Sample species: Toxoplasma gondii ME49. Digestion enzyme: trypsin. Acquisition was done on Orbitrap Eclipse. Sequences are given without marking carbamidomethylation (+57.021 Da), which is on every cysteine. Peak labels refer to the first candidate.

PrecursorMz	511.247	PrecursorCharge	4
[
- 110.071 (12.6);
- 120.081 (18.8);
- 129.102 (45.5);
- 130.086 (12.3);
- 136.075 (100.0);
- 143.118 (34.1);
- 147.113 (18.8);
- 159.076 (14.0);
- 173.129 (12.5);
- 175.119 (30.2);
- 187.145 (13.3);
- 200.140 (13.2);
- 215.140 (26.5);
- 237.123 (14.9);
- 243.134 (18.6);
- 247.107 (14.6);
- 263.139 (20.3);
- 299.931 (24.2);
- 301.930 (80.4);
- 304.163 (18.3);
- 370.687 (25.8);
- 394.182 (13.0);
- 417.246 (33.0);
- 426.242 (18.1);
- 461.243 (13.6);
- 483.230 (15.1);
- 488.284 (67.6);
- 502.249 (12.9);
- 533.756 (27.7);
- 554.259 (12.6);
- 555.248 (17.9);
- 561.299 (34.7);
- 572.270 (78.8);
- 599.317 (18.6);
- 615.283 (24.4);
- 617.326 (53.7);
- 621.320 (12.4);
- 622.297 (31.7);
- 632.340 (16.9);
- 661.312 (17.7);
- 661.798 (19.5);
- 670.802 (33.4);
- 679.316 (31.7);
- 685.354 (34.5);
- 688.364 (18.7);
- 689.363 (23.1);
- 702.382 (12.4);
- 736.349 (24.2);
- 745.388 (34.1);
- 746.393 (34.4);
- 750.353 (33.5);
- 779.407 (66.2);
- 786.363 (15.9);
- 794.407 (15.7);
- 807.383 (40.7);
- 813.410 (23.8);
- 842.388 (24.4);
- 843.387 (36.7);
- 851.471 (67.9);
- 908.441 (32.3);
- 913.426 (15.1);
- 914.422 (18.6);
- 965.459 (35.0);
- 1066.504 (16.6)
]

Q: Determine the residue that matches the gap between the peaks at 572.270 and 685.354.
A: The separation is 113.084, consistent with leucine or isoleucine (L/I) at residue mass 113.084.

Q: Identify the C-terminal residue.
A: It is lysine (K).

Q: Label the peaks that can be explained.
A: y1+ +K 147.113; y4+ +CWK 621.320; y5+ +D 736.349; y6+ +A 807.383; y7+ +T 908.441; y8+ +G 965.459; y8++ 483.230; y9+ +T 1066.504; y9++ 533.756; y10++ +Y 615.283; y11++ +Q 679.316; b5+ 572.270; b6+ +I 685.354; b7+ +Q 813.410; y1-H2O+ 129.102; y1-NH3+ 130.086; y11-NH3++ 670.802; b5-H2O+ 554.259; b5-NH3+ 555.248; immonium Y 136.075

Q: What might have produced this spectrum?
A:
* KGEQEIQYTGTADCWKK: 99%

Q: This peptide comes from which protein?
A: ADP/ATP translocase (TGME49_249900, A0A125YLS6), residues 263 to 279.